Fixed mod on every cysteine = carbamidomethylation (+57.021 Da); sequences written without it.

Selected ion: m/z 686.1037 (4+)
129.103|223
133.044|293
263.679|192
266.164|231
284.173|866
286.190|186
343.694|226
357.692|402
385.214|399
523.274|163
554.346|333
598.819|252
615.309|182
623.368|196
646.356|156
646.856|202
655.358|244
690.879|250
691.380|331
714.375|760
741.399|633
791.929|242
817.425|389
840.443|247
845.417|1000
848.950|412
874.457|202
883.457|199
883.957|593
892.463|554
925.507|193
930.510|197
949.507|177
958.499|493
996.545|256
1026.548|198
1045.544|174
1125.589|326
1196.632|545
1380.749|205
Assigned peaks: 845.417 is b7; 284.173 is y2; 714.375 is b6; 741.399 is y13^2; 883.957 is y16-NH3^2; 892.463 is y16^2; 1196.632 is y10; 958.499 is b8; 848.950 is y15^2; 357.692 is b6^2; 385.214 is internal AIAE; 817.425 is a7; 554.346 is b5; 691.380 is y12^2 13C; 1125.589 is y9; 133.044 is C(cam) immonium; 996.545 is y8; 598.819 is y10^2; 690.879 is y12^2; 840.443 is y15-NH3^2; 655.358 is y11^2; 791.929 is y14^2; 266.164 is y2-H2O; 129.103 is y1-H2O; 1380.749 is y12; 646.856 is y11-H2O^2 13C; 883.457 is y16-H2O^2; 930.510 is a8; 925.507 is y7; 1045.544 is b9; 523.274 is b9^2; 646.356 is y11-H2O^2
Leading candidate: VQRAVCMLSNTTAIAEAWARLDHK
Confidence: 99%
Modifications: only the fixed ones; Backbone bonds with an ion: 14 of 23; Neutral mass: 2740.386 Da; Order not fixed by the main ion series: V1-V5, W18-D22, H23-K24

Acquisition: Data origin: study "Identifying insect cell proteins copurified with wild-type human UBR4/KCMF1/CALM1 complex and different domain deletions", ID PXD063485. Taxon: Trichoplusia ni. Proteins were digested with trypsin. The instrument in this experiment was Orbitrap Exploris 480; ions were fragmented by HCD.